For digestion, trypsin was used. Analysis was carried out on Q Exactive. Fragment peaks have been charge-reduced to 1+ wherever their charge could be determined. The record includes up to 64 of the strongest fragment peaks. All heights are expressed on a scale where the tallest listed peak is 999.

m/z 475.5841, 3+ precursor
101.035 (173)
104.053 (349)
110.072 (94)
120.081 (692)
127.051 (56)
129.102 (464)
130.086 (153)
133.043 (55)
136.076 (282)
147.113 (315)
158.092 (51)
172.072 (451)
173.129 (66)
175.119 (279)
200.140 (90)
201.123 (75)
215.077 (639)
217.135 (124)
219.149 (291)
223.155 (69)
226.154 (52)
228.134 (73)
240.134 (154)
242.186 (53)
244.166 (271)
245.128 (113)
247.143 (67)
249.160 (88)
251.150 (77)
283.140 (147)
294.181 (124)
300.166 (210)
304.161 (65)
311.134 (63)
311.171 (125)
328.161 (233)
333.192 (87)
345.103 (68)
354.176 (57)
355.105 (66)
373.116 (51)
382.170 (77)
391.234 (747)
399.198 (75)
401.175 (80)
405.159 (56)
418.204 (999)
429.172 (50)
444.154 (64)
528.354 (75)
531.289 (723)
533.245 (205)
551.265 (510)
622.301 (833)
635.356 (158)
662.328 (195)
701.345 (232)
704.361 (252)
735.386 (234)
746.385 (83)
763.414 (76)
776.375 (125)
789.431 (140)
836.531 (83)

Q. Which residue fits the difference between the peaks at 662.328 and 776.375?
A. The separation is 114.047, consistent with asparagine (N) at residue mass 114.043.

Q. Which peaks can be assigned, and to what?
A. 175.119 [y1 +R] | 304.161 [y2 +E] | 418.204 [y3 +N] | 531.289 [y4 +L] | 662.328 [y5 +M] | 776.375 [y6 +N] | 242.186 [b2 +LK] | 763.414 [b6] | 158.092 [y1-NH3] | 401.175 [y3-NH3] | 746.385 [b6-NH3] | 104.053 [M immonium] | 136.076 [Y immonium]

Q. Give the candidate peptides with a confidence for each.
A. LKLYMNMLNER
How sure: confident, 99%

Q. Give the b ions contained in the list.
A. b2 and b6.